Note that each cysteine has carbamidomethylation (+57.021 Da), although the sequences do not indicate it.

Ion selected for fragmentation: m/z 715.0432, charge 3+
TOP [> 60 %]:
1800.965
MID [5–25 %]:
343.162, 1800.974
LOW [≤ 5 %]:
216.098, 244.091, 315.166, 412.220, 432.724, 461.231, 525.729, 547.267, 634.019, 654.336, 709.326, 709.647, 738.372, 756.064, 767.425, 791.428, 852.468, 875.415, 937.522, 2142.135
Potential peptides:
* N[+0.9840]GAVPPGYHAQLGLLYSSIGK, 0.45
* N[+0.9840]GAVPPGYHAQLGLLYSSLGK, 0.45
Neutral mass: 2142.108 Da
Peak annotations for the first candidate:
m/z 654.336: y6+
m/z 767.425: y7+
m/z 937.522: y9+
m/z 852.468: y16++
m/z 1800.965: y17+
m/z 244.091: b3+
m/z 343.162: b4+
m/z 547.267: b11++
m/z 216.098: a3+
m/z 315.166: a4+

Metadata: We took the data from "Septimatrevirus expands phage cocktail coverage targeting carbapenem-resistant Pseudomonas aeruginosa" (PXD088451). Proteins were subjected to digestion with trypsin. Instrument of acquisition: timsTOF HT.